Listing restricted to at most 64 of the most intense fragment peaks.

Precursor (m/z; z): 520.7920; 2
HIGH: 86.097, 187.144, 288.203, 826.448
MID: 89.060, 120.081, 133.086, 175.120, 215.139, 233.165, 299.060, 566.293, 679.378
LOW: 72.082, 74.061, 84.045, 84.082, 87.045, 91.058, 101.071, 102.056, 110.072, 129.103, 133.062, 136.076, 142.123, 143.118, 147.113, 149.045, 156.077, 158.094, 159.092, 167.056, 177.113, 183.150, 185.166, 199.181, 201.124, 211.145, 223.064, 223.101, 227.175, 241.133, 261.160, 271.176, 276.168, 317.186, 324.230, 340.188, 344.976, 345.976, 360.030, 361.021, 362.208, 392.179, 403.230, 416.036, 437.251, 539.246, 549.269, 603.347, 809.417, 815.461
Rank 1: TLFLYDLR
Probability correct: 99%
Alternative assignments: none
Calculated mass: 1039.5702 Da | Precursor error: -0.8 ppm | Share of listed intensity explained: 71% | Backbone bonds with an ion: 6 of 7
Annotated peaks:
  74.061 a1
  86.097 imm. L/I
  120.081 imm. F
  136.076 imm. Y
  158.094 y1-NH3
  175.120 y1
  187.144 a2
  215.139 b2
  233.165 int(LF-CO)
  261.160 int(LF)
  271.176 y2-NH3
  288.203 y2
  362.208 b3
  392.179 int(LYD)
  403.230 y3
  549.269 y4-NH3
  566.293 y4
  679.378 y5
  809.417 y6-NH3
  826.448 y6

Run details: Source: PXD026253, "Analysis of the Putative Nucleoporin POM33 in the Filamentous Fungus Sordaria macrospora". Derived from Sordaria macrospora. Sample conditions: material: mycelium; medium: biomalt maize medium (BMM), liquid; time: 3 days growth; extract: anti-TagRFP-T pulldown, in-gel tryptic digest. Digestion enzyme: trypsin. Analysis was carried out on Q Exactive HF. The software merged each recognised isotope cluster into one peak at charge 1.